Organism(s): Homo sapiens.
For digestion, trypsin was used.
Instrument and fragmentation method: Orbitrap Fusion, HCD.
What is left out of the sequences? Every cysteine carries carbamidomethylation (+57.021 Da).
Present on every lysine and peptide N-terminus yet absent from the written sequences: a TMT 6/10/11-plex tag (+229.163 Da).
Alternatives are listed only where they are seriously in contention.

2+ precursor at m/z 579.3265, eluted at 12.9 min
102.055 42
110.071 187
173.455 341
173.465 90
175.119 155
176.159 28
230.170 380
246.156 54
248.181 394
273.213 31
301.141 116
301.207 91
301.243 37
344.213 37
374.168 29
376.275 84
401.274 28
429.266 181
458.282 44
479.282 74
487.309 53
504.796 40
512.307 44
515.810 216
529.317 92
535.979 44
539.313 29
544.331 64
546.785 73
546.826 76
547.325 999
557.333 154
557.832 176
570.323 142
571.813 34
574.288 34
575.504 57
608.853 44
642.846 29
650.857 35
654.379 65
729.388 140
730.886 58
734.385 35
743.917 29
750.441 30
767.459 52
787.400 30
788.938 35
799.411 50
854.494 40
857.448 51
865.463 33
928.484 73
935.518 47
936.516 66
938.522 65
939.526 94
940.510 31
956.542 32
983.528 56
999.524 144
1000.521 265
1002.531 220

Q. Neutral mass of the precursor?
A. Result 1156.638 Da; calc: (m/z − 1.00728) × 2.

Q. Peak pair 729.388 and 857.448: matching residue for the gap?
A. Observed 128.060, residue mass 128.059, matched to glutamine (Q).

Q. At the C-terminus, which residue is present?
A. Arginine, R.

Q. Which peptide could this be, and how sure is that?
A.
* AQPQLSER - 99%

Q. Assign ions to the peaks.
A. 102.055 [imm. E], 175.119 [y1+], 230.170 [tag ion], 273.213 [a1+], 301.207 [b1+], 374.168 [y3-NH3+], 401.274 [a2+], 429.266 [b2+], 570.323 [prec-H2O++], 654.379 [b4+], 729.388 [y6+], 750.441 [b5-NH3+], 767.459 [b5+], 854.494 [b6+], 857.448 [y7+], 983.528 [b7+]

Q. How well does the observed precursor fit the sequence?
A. The theoretical value, m/z 579.3274, yields a relative error of -1.6 ppm.

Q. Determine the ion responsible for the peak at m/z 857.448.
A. What appears at m/z 857.448 is y7+, namely the last 7 residues (QPQLSER), charge 1+.